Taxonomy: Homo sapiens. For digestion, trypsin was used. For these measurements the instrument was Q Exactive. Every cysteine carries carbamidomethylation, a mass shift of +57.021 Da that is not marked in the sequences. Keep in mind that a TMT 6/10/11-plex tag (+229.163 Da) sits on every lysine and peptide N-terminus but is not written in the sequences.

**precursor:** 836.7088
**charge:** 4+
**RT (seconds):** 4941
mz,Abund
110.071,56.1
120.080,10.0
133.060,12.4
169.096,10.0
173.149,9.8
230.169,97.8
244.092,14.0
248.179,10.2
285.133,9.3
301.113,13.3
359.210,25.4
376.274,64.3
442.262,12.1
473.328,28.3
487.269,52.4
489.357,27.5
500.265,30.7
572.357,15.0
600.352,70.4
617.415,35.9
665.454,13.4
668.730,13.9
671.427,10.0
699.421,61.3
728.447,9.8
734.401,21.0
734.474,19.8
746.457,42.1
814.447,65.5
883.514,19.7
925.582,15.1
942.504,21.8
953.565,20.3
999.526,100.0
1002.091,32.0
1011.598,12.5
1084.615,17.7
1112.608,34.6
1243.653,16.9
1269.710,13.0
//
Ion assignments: Imm-H at 110.07; Imm-F at 120.08; PA internal at 169.10; whole tag at 230.17; DQ internal at 244.09; FH internal at 285.13; DQG internal at 301.11; b1 at 359.21; y1 at 376.27; y5^2+ at 442.26; b2 at 487.27; y2 at 489.36; a3 at 572.36; b3 at 600.35; y3 at 617.42; PPLK internal at 665.45; a4 at 671.43; b4 at 699.42; y4-H2O at 728.45; y4 at 746.46; b5 at 814.45; y5 at 883.51; b6 at 942.50; y13-H3PO4^2+ at 953.57; b7 at 999.53; y14-H3PO4^2+ at 1002.09; a8 at 1084.62; b8 at 1112.61; b9 at 1243.65; y9 at 1269.71
Top candidate: EQLVDQGIMPPLKS(+79.97)PAAFHEQIK
Assignment confidence: confident
Elemental formula: C140[13C]12H247N33[15N]3O43PS
Calculated mass: 3342.8020 Da
Error: +1.2 ppm
Matched intensity: 85%
Cleavages seen: 15 of 22
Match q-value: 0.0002
Protein: Myocardin-related transcription factor B (MRTFB, Q9ULH7)
Organism: Homo sapiens
Precursor neutral mass: 3342.806 Da
Residues whose order the peaks leave open: P10-S14, P15-F18